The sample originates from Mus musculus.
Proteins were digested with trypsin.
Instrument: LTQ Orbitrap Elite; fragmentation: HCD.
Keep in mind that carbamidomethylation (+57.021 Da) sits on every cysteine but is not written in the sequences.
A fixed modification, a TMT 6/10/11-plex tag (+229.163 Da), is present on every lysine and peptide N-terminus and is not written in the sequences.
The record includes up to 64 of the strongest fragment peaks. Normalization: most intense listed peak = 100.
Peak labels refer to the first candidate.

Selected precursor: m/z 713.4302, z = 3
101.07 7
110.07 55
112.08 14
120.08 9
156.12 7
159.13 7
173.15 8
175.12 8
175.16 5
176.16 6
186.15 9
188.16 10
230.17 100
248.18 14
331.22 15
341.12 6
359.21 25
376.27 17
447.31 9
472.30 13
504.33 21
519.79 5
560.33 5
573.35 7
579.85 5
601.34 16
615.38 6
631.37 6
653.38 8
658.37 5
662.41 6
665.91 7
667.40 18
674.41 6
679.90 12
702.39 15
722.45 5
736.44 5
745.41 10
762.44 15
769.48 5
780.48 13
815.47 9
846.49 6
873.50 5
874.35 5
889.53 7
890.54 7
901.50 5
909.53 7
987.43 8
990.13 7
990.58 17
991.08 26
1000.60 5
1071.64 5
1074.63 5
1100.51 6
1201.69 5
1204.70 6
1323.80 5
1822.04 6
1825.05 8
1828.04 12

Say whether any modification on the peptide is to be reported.
No, nothing to report.

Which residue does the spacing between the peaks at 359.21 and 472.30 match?
Gap of 113.09 observed, consistent with residue mass 113.08 for leucine or isoleucine (L/I).

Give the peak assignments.
* 376.27 = y1
* 447.31 = y2
* 504.33 = y3
* 667.40 = y4
* 780.48 = y5
* 909.53 = y6
* 1323.80 = y8
* 662.41 = y8^2
* 769.48 = y10^2
* 890.54 = y12^2
* 359.21 = b1
* 472.30 = b2
* 601.34 = b3
* 702.39 = b4
* 815.47 = b5
* 615.38 = b7^2
* 679.90 = b8^2
* 736.44 = b9^2
* 846.49 = b11^2
* 873.50 = b12-NH3^2
* 331.22 = a1
* 573.35 = a3
* 230.17 = cleaved tag

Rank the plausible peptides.
* ELETLGKELYGAK (confidence 0.99)

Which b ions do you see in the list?
b1, b2, b3, b4, b5, b7, b8, b9 and b11.

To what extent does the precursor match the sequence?
The m/z should be 713.4274 in theory, so the error is +4.0 ppm.